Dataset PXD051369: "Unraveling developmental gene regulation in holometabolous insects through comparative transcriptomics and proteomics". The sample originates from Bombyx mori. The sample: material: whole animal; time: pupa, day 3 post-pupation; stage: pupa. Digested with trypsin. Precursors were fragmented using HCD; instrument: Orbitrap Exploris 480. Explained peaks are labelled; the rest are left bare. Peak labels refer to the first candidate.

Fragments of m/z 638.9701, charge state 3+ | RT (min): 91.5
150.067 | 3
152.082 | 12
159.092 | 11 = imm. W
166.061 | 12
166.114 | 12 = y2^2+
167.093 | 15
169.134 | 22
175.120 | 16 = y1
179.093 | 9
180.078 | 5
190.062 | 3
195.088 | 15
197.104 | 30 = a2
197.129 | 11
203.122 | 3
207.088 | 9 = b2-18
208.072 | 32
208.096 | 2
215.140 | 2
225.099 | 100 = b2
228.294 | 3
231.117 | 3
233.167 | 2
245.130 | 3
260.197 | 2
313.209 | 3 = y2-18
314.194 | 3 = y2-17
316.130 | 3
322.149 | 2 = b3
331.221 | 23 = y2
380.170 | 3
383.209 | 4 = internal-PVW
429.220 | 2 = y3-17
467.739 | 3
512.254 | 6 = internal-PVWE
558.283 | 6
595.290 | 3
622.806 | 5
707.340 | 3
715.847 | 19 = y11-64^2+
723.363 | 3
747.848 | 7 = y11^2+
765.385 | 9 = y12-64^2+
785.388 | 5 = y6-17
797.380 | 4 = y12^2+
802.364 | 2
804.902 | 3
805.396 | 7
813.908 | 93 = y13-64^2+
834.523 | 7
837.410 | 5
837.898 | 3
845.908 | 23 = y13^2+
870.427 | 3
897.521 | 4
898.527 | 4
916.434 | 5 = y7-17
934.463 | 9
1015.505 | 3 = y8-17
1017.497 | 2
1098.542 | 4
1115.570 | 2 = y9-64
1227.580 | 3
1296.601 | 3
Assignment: SHPVWEM[Oxidation]VMNELDRR
How sure: 90%
Precursor error: +0.4 ppm; Backbone bonds with an ion: 5 of 14